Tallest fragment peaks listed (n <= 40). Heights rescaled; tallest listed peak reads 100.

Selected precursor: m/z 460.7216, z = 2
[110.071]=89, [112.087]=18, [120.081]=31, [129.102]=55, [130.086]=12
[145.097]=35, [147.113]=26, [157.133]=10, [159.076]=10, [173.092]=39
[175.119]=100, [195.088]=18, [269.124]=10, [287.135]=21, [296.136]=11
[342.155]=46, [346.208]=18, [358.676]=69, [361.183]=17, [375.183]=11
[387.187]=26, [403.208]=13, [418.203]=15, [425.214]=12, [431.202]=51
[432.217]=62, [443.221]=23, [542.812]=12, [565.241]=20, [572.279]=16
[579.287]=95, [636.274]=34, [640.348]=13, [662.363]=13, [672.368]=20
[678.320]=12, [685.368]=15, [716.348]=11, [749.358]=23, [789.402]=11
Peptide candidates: {"FGHFAGER": "99%"}
PTMs: none
Mass error: -1.5 ppm
Intensity explained: 53%
Bonds covered: 6 of 7
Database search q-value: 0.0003
Observed mass: 919.429 Da
Order not fixed by the main ion series: G6-E7
Peak annotations:
mz,ion
175.119,y1 +R
361.183,y3 +GE
432.217,y4 +A
579.287,y5 +F
716.348,y6 +H
358.676,y6^2
387.187,y7^2 +G
342.155,b3 +FGH
287.135,y2-17
195.088,internal GH
110.071,imm H
112.087,imm R-17
120.081,imm F
Another precursor seems to contribute: TALAM(+15.99)GADR [z=2] - b2 173.092, y4 418.203, y5 565.241, y6 636.274, y7 749.358

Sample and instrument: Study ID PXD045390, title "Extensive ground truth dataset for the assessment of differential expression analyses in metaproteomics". The proteins had been digested by trypsin. MS instrument: Orbitrap Exploris 480 | fragmentation: HCD.